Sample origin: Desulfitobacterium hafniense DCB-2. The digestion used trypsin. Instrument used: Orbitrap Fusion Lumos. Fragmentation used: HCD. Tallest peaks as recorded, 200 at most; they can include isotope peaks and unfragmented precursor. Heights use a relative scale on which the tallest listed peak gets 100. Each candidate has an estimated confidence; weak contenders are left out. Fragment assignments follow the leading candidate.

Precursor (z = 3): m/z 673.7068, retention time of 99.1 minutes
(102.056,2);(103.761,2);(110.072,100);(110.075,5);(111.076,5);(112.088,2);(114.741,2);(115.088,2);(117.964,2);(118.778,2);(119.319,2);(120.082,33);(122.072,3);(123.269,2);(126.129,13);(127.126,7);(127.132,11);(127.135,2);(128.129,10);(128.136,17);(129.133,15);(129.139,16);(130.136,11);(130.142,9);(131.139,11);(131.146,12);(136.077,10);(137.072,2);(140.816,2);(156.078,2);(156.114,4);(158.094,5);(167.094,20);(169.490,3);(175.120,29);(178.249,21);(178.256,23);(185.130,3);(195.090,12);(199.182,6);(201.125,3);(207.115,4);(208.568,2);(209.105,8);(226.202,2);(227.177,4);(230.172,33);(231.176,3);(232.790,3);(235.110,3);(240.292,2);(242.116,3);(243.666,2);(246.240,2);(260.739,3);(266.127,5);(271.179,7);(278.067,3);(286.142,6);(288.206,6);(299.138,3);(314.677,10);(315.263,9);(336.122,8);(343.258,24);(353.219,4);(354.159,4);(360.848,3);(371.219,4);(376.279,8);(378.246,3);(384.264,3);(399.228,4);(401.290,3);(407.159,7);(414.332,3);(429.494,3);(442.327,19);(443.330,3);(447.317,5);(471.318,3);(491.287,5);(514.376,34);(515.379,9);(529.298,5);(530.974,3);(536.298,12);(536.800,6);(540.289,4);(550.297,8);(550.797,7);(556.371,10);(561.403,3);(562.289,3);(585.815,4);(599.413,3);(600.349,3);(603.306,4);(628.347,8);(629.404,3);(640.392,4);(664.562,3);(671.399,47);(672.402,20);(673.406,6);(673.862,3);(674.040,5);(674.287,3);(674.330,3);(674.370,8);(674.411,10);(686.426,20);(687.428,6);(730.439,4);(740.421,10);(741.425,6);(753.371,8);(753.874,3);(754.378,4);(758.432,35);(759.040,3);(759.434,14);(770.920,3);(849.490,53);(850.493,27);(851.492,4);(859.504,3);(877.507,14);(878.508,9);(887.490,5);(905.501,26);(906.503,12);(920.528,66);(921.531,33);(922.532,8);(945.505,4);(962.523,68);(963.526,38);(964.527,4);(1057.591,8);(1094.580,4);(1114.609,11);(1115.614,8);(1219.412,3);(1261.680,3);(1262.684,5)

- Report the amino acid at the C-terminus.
  Arginine, written R.

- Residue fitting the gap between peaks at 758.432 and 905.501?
  Here the gap is 147.069, a match for phenylalanine (F) with its residue mass of 147.068.

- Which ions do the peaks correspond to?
  110.072 (immonium H), 962.523 (b7), 920.528 (y8), 849.490 (y7), 671.399 (b4), 963.526 (b7 iso1), 758.432 (b5), 514.376 (y4), 120.082 (immonium F), 921.531 (y8 iso1), 230.172 (whole tag), 175.120 (y1), 850.493 (y7 iso1), 905.501 (b6), 343.258 (b1), 167.094 (internal GH-CO), 686.426 (y6), 672.402 (b4 iso1), 442.327 (b2), 128.136 (tag reporter), 129.139 (tag reporter), 129.133 (tag reporter), 759.434 (b5 iso1), 877.507 (a6), 126.129 (tag reporter), 131.146 (tag reporter), 906.503 (b6 iso1), 195.090 (internal GH), 127.132 (tag reporter), 1114.609 (y10), 131.139 (tag reporter), 130.136 (tag reporter), 136.077 (immonium Y), 556.371 (b3), 128.129 (tag reporter), 740.421 (b5-H2O), 515.379 (y4 iso1), 878.508 (a6 iso1), 315.263 (a1), 130.142 (tag reporter), 336.122 (internal YGD), 753.371 (b12^2), 1115.614 (y10 iso1), 1057.591 (y9), 209.105 (internal HA), 550.297 (b8^2), 922.532 (y8 iso2), 407.159 (internal DSFG), 550.797 (b8^2 iso1), 271.179 (y2-NH3), 127.126 (tag reporter), 741.425 (b5-H2O iso1), 687.428 (y6 iso1), 286.142 (internal GDL), 673.406 (b4 iso2), 199.182 (internal LL-CO), 288.206 (y2), 158.094 (y1-NH3), 111.076 (immonium H iso1), 529.298 (y9^2), 266.127 (internal GHA), 887.490 (b6-H2O), 964.527 (b7 iso2), 945.505 (b7-NH3), 227.177 (internal LL), 730.439 (a5), 399.228 (internal GDLL), 851.492 (y7 iso2), 207.115 (internal SF-CO), 754.378 (b12^2 iso2), 585.815 (b9^2), 443.330 (b2 iso1), 414.332 (a2), 384.264 (y3-NH3), 401.290 (y3), 629.404 (y5), 753.874 (b12^2 iso1), 235.110 (internal SF), 231.176 (whole tag iso1), 1261.680 (y11), 112.088 (immonium R-NH3), 127.135 (tag reporter)

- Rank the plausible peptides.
    (+229.16)-LVNDSFGHAYGDLLIR: almost certain, 99%